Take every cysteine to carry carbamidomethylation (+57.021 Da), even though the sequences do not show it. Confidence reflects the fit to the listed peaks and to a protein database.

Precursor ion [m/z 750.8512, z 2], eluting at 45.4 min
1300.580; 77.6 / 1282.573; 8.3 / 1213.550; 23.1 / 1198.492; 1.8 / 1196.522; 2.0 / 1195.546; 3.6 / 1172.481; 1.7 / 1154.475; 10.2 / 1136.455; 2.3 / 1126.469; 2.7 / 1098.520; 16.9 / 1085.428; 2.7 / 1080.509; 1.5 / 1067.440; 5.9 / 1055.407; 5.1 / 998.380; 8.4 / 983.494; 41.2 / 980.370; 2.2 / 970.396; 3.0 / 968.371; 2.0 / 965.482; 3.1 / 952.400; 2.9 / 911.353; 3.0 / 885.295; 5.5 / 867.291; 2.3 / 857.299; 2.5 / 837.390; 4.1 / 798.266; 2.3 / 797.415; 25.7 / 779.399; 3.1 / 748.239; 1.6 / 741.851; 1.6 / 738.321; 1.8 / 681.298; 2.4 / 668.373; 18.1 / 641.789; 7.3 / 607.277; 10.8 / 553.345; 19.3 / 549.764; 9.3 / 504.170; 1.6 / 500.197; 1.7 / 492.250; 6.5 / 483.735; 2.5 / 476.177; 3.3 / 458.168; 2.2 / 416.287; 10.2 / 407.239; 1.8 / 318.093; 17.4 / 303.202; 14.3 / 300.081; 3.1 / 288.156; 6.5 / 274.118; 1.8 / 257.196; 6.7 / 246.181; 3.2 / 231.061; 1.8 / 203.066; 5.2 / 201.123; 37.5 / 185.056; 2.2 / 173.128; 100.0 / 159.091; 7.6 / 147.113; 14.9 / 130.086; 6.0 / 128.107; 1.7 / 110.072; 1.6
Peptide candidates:
- SLSN[Deamidated]DWEDHLGVK	very high
Chemical formula: C65H97N17O24
Calculated mass: 1499.6892 Da
Error: -0.9 ppm
Share of listed intensity explained: 85%
From protein: Histidine kinase/HSP90-like ATPase domain-containing protein (SMACR_04445, A0A8S8ZWW4)
Residues: 294-306
Organism: Sordaria macrospora
Neutral mass: 1499.688 Da
Annotation:
1300.580; 77.6 y11+ / 1282.573; 8.3 y11-H2O+ / 1213.550; 23.1 y10+ / 1198.492; 1.8 b10+ / 1196.522; 2.0 y10-NH3+ / 1195.546; 3.6 y10-H2O+ / 1172.481; 1.7 unknown / 1154.475; 10.2 unknown / 1136.455; 2.3 unknown / 1126.469; 2.7 unknown / 1098.520; 16.9 y9+ / 1085.428; 2.7 unknown / 1080.509; 1.5 y9-H2O+ / 1067.440; 5.9 unknown / 1055.407; 5.1 unknown / 998.380; 8.4 unknown / 983.494; 41.2 y8+ / 980.370; 2.2 unknown / 970.396; 3.0 unknown / 968.371; 2.0 unknown / 965.482; 3.1 y8-H2O+ / 952.400; 2.9 unknown / 911.353; 3.0 unknown / 885.295; 5.5 unknown / 867.291; 2.3 unknown / 857.299; 2.5 unknown / 837.390; 4.1 unknown / 798.266; 2.3 unknown / 797.415; 25.7 y7+ / 779.399; 3.1 y7-H2O+ / 748.239; 1.6 unknown / 741.851; 1.6 prec-H2O++ / 738.321; 1.8 unknown / 681.298; 2.4 unknown / 668.373; 18.1 y6+ / 641.789; 7.3 y11-H2O++ / 607.277; 10.8 y10++ / 553.345; 19.3 y5+ / 549.764; 9.3 y9++ / 504.170; 1.6 SN[Deamidated]DW internal / 500.197; 1.7 b5-H2O+ / 492.250; 6.5 y8++ / 483.735; 2.5 y8-NH3++ / 476.177; 3.3 unknown / 458.168; 2.2 unknown / 416.287; 10.2 y4+ / 407.239; 1.8 HLGV internal / 318.093; 17.4 SN[Deamidated]D internal / 303.202; 14.3 y3+ / 300.081; 3.1 SN[Deamidated]D-H2O internal / 288.156; 6.5 b3+ / 274.118; 1.8 unknown / 257.196; 6.7 unknown / 246.181; 3.2 y2+ / 231.061; 1.8 N[Deamidated]D internal / 203.066; 5.2 SN[Deamidated] internal / 201.123; 37.5 b2+ / 185.056; 2.2 SN[Deamidated]-H2O internal / 173.128; 100.0 a2+ / 159.091; 7.6 imm(W) / 147.113; 14.9 y1+ / 130.086; 6.0 y1-NH3+ / 128.107; 1.7 unknown / 110.072; 1.6 imm(H)

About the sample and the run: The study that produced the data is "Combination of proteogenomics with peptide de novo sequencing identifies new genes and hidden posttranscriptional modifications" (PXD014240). The sample was prepared from Sordaria macrospora. The sample: strain: R19027 (wild type); genotype: wild type; genome: PRJNA391581; material: mycelium; time: 7 days; medium: BMM liquid medium; method: trypsin digestion, pH 8. The peptides result from digestion with trypsin.